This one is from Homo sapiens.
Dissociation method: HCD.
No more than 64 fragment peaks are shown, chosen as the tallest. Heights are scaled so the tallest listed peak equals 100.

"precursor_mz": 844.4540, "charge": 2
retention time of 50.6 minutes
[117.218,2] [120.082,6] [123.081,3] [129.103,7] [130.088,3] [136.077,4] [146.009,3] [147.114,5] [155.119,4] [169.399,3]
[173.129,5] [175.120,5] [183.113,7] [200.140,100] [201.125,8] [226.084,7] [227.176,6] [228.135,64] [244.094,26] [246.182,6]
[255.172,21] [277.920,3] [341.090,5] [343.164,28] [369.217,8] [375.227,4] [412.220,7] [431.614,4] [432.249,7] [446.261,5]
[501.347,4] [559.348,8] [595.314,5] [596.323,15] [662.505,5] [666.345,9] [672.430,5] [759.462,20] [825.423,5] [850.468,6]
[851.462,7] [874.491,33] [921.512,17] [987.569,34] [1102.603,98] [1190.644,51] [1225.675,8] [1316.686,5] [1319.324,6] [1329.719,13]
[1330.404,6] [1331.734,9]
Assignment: NSRNLDLDSIIAEVK isolated at M+1
Chance of being right: 0.40
Also possible: N(deam)SRNLDLDSIIAEVK (0.30); NSR(cit)NLDLDSIIAEVK (0.15); NSRN(deam)LDLDSIIAEVK (0.05)
Organism: Homo sapiens
Peak assignments under the best match: 129.103 y_1-18 | 130.088 y_1-17 | 147.114 y_1 | 246.182 y_2 | 343.164 int NLD | 375.227 y_3 | 446.261 y_4 | 559.348 y_5 | 672.430 y_6 | 759.462 y_7 | 874.491 y_8 | 987.569 y_9 | 1102.603 y_10 | 1329.719 y_12